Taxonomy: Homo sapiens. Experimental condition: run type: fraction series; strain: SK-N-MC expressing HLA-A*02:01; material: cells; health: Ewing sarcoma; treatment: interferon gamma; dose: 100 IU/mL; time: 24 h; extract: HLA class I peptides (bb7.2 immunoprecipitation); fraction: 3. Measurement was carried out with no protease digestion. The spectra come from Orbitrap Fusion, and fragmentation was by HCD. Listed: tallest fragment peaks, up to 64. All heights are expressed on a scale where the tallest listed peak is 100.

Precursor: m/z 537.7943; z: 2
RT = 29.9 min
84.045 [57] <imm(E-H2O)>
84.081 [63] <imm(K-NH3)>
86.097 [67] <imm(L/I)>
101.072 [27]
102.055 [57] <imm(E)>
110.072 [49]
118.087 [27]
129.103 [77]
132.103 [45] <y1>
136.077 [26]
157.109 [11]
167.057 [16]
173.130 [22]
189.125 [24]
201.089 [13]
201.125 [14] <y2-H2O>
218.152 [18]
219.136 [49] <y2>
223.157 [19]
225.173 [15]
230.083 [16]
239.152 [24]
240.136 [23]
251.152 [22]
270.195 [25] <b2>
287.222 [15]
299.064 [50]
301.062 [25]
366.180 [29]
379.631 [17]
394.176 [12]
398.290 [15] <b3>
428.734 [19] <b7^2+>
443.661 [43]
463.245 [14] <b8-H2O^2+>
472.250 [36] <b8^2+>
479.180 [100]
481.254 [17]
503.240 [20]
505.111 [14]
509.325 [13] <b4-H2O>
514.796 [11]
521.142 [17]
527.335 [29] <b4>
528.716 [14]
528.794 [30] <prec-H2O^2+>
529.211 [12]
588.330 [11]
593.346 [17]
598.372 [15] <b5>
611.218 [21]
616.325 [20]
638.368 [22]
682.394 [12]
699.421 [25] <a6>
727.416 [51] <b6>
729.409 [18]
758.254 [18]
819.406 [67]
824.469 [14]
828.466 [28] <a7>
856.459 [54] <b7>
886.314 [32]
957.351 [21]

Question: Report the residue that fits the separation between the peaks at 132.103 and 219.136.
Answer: The match is serine (S): gap 87.033, residue mass 87.032.

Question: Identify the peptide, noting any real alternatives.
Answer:
1. RLKEAEESL [0.99]

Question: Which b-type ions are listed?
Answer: b2, b3, b4, b5, b6, b7 and b8.